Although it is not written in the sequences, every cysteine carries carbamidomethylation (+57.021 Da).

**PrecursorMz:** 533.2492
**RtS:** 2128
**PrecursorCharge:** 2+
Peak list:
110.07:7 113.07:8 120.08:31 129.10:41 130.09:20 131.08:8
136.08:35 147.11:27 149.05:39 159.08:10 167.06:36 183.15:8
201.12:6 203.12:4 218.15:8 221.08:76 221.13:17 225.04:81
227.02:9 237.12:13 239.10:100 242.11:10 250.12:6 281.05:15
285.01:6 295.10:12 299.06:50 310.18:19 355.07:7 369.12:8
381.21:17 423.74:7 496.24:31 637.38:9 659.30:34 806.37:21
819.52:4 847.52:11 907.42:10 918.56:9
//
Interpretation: ASTFYN(deam)AYK
Chance of being right: 99%
Other candidates: -
Mods: deamidation on N6
Calculated mass: 1064.4815 Da
Mass error: +2.2 ppm
Explained intensity: 36%
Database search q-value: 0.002
Source protein: L-serine dehydratase (sdaB, Q17ZW7)
Position in protein: 191-199
Taxon: Clostridioides difficile
Order taken from the database: A1-S2
Identified fragments:
mz,ion
147.11,y1
310.18,y2
381.21,y3
496.24,y4
659.30,y5
806.37,y6
907.42,y7
159.08,b2
129.10,y1-18
130.09,y1-17
242.11,b3-18
131.08,a2
120.08,immonium F
136.08,immonium Y

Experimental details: Taxon: Clostridioides difficile 630. Experimental condition: strain: 630; material: spores; extract: total spore proteins, urea 8 M. Proteins were cut into peptides with trypsin. Fragment spectra were generated by HCD and measured on Q Exactive HF.